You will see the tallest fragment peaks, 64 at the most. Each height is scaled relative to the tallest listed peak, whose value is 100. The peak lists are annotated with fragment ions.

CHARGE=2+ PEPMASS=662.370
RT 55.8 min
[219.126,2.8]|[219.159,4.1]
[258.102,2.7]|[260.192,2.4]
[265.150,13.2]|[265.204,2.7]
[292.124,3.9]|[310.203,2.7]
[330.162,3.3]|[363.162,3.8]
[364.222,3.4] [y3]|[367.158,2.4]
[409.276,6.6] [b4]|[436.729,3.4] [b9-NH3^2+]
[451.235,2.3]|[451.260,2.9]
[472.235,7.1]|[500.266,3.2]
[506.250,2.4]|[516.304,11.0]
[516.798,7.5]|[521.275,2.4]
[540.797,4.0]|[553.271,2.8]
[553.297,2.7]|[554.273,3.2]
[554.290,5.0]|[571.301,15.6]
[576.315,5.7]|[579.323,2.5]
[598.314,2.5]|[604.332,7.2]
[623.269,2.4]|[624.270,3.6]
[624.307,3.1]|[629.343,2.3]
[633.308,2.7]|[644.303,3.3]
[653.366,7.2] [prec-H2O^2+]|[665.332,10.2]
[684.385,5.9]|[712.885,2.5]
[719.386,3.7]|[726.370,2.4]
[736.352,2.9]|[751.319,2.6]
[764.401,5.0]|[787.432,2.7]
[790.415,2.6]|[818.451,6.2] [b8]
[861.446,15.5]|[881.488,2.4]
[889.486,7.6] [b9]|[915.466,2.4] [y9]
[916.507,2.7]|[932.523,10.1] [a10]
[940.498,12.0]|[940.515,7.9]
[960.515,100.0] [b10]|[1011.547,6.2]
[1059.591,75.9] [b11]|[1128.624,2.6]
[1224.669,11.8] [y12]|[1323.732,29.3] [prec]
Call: VPVLNGHTAAVFV
Confidence: very strong
Could also be: nothing close
Elemental formula: C62H98N16O16; Monoisotopic mass: 1322.7347 Da; Explained intensity: 52%; Cleavages seen: 6 of 12; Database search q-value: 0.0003; Order taken from the database: P2-L4, N5-T8, F12-V13

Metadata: Protein digestion was performed with trypsin.